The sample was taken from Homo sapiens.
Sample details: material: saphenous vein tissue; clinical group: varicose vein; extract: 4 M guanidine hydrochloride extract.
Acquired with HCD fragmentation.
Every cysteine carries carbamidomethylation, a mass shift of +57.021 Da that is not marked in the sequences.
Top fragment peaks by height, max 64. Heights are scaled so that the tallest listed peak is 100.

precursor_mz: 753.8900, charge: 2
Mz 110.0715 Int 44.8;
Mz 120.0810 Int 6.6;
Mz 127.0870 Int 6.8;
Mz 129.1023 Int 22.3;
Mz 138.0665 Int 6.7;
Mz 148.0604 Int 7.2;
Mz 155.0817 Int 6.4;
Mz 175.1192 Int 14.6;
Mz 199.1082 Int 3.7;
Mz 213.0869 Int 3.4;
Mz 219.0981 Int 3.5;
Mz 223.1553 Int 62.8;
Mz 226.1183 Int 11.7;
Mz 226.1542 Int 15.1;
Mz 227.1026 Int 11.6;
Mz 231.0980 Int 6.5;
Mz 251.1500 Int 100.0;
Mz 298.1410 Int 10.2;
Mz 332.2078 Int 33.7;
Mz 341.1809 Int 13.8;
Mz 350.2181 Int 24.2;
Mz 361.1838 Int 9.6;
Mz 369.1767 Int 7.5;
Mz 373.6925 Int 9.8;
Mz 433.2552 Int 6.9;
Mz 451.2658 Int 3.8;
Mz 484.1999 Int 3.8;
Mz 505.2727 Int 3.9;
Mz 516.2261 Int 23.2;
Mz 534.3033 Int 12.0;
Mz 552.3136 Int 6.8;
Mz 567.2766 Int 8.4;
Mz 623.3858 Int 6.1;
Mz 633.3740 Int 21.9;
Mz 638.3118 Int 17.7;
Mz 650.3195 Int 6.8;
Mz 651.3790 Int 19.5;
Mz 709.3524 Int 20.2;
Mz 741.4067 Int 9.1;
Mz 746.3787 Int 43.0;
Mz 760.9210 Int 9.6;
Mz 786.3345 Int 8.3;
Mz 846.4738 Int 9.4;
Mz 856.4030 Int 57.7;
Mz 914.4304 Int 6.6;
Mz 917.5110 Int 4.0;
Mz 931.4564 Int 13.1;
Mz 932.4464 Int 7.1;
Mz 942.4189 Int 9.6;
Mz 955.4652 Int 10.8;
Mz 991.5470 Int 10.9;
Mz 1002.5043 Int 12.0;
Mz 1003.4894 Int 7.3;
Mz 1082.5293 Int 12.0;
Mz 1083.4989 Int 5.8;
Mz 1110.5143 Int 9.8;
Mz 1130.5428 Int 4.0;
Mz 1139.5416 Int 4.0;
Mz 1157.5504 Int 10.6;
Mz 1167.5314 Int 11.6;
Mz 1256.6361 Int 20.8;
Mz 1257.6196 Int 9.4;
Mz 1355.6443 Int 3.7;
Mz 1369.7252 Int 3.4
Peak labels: 148.0604 is y_1 +E, 219.0981 is y_2 +A, 516.2261 is y_5 +PEA, 856.4030 is y_8 +PKD, 955.4652 is y_9 +V, 1157.5504 is y_11 +TT, 1256.6361 is y_12 +V, 1369.7252 is y_13 +L, 251.1500 is b_2 +HL, 350.2181 is b_3 +V, 451.2658 is b_4 +T, 552.3136 is b_5 +T, 651.3790 is b_6 +V, 991.5470 is b_9 +PKD, 1139.5416 is y_11-H2O, 332.2078 is b_3-H2O, 433.2552 is b_4-H2O, 534.3033 is b_5-H2O, 633.3740 is b_6-H2O, 223.1553 is a_2, 623.3858 is a_6, 199.1082 is int. PE-CO, 213.0869 is int. DP, 226.1542 is int. PK, 227.1026 is int. PE, 298.1410 is int. PEA, 341.1809 is int. PKD, 369.1767 is int. PEAA, 567.2766 is int. PKDPE, 638.3118 is int. PKDPEA, 110.0715 is H immonium
Interpretation: HLVTTVPKDPEAAE, probability 0.99
Elemental formula: C66H107N17O23
Error: -4.7 ppm
Intensity explained: 64%
Cleavages seen: 9 of 13